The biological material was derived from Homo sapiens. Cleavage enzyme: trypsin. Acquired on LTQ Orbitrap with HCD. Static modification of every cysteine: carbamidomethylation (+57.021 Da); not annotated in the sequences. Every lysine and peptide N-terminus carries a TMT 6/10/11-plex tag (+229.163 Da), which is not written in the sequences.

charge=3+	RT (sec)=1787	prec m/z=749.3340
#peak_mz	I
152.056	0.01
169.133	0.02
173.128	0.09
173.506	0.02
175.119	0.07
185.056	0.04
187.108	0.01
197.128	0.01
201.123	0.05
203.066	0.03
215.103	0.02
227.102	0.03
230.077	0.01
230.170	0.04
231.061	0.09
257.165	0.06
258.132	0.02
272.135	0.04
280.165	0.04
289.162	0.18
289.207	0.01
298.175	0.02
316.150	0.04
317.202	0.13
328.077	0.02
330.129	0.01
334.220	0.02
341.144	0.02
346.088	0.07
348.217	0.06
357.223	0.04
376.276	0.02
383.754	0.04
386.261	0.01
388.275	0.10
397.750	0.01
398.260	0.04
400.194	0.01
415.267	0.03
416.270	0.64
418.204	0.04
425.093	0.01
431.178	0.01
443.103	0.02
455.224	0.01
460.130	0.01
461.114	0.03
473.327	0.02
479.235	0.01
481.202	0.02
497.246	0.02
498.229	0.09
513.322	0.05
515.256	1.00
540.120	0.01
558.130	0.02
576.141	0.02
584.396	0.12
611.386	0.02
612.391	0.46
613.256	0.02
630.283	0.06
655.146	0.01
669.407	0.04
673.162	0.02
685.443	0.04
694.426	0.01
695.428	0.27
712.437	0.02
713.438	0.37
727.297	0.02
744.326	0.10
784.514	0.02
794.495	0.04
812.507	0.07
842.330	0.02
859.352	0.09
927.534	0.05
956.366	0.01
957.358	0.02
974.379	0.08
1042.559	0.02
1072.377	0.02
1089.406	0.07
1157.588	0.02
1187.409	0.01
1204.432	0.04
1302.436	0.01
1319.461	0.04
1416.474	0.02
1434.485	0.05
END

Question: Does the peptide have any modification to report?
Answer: No.

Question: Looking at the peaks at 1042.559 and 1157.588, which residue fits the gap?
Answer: They sit 115.029 apart, and that matches aspartate (D) (residue mass 115.027).

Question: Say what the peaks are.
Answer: y1 +R 175.12 | y2 +N 289.16 | y3 +E 418.20 | y4 +P 515.26 | y4^2 258.13 | y5 +D 630.28 | y6 +N 744.33 | y7 +D 859.35 | y8 +D 974.38 | y9 +D 1089.41 | y10 +D 1204.43 | y11 +D 1319.46 | y12 +D 1434.49 | b1 +S 317.20 | b2 +V 416.27 | b3 +P 513.32 | b4 +V 612.39 | b5 +T 713.44 | b6 +V 812.51 | b7 +D 927.53 | b8 +D 1042.56 | b9 +D 1157.59 | y2-NH3 272.14 | y3-H2O 400.19 | y4-H2O 497.25 | y4-NH3 498.23 | y5-NH3 613.26 | y6-NH3 727.30 | y7-NH3 842.33 | y8-H2O 956.37 | y8-NH3 957.36 | y9-NH3 1072.38 | y10-NH3 1187.41 | y11-NH3 1302.44 | y12-H2O 1416.47 | b2-H2O 398.26 | b5-H2O 695.43 | b6-H2O 794.50 | a1 289.21 | a2 388.28 | a4 584.40 | a5 685.44 | a6 784.51 | int VP-CO 169.13 | int VT-CO 173.13 | int VD-CO 187.11 | int VP 197.13 | int VT 201.12 | int DD-CO 203.07 | int VD 215.10 | int PE 227.10 | int DN 230.08 | int DD 231.06 | int PVT-H2O 280.17 | int PVT 298.18 | int TVD 316.15 | int VDD 330.13 | int PEN 341.14 | int DDD 346.09 | int TVDD 431.18 | int DDDN 460.13 | int DDDD 461.11 | whole tag 230.17

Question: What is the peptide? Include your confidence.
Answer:
* SVPVTVDDDDDDNDPENR: confident

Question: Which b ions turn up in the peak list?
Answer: b1, b2, b3, b4, b5, b6, b7, b8 and b9.

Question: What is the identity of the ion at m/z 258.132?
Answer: You are looking at y4^2 at m/z 258.132, which corresponds to the last 4 residues (PENR), charge 2+.

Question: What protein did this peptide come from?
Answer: Transcriptional regulator ATRX (ATRX, P46100), residues 1253 to 1270.

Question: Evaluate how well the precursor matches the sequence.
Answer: The theoretical m/z is 749.3347, which gives an error of -0.9 ppm.